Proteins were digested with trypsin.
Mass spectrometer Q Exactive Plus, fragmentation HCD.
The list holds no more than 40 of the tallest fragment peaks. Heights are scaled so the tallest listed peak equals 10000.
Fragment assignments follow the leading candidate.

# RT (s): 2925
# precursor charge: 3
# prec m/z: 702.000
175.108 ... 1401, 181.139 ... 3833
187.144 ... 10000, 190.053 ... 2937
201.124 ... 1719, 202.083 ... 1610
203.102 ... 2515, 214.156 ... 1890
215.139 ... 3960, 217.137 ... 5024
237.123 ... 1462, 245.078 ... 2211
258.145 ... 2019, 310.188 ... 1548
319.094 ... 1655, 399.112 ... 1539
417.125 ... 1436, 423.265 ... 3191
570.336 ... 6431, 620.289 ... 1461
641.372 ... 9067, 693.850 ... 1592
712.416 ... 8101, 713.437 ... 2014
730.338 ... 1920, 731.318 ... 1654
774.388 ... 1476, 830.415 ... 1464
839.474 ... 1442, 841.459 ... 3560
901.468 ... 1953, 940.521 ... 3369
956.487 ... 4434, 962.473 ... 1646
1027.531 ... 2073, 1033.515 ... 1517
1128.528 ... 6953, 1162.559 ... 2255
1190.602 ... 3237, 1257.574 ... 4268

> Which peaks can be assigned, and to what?
y1 (181.14), y2 (310.19), y3 (423.27), y4 (570.34), y5 (641.37), y6 (712.42), y7 (841.46), y8 (956.49), y10 (1128.53), y11 (1257.57), b2 (203.10), b6 (620.29), b7-H2O (730.34), b7-NH3 (731.32), a2 (175.11), internal-DE (245.08), internal-EGDD (417.13)

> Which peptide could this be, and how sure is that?
TTTTNTQVEGDDEAAFLER(+6)
Confidence: 99%
Runners-up: none in contention

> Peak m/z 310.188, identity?
Assignment for m/z 310.188: y2, i.e. the last 2 residues (ER), charge 1+.

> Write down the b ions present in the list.
b2 and b6.

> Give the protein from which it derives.
Caldesmon (CALD1, Q05682), residues 81 to 99.

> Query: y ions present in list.
y1, y2, y3, y4, y5, y6, y7, y8, y10 and y11.